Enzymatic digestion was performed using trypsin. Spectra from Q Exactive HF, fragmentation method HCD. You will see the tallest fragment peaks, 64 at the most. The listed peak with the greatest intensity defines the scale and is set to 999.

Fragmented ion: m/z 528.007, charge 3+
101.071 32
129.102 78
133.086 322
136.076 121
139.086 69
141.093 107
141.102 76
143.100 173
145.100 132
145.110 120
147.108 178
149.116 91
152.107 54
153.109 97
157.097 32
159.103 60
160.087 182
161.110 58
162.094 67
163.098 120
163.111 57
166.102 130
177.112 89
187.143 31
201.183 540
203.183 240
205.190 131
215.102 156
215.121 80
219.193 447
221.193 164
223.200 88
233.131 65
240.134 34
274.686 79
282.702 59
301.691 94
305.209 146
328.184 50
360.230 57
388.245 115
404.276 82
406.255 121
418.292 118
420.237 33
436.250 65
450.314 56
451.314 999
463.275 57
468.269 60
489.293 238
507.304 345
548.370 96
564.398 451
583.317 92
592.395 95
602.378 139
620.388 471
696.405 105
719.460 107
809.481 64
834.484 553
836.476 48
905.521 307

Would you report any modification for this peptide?
Yes. Reportable: an iTRAQ 8-plex tag on the N-terminus and an iTRAQ 8-plex tag on K9.

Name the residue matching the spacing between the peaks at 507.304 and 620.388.
The gap amounts to 113.084; the matching residue is leucine or isoleucine (L/I) at residue mass 113.084.

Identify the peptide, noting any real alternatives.
[iTRAQ8plex]-TTLVDALLK[iTRAQ8plex], probability 99%

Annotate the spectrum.
282.702 -> y2^2+, 305.209 -> tag ion, 328.184 -> LVD internal, 406.255 -> b1, 451.314 -> y1, 489.293 -> b2-H2O, 507.304 -> b2, 564.398 -> y2, 592.395 -> a3, 602.378 -> b3-H2O, 620.388 -> b3, 719.460 -> b4, 834.484 -> b5, 905.521 -> b6

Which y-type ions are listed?
y1 and y2.

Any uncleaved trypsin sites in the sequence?
No, none.

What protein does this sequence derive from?
Large ribosomal subunit assembly factor BipA (bipA, B0JH29), residues 19 to 27.

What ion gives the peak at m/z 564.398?
Ion: y2. m/z: 564.398. Corresponds to the last 2 residues (LK), charge 1+.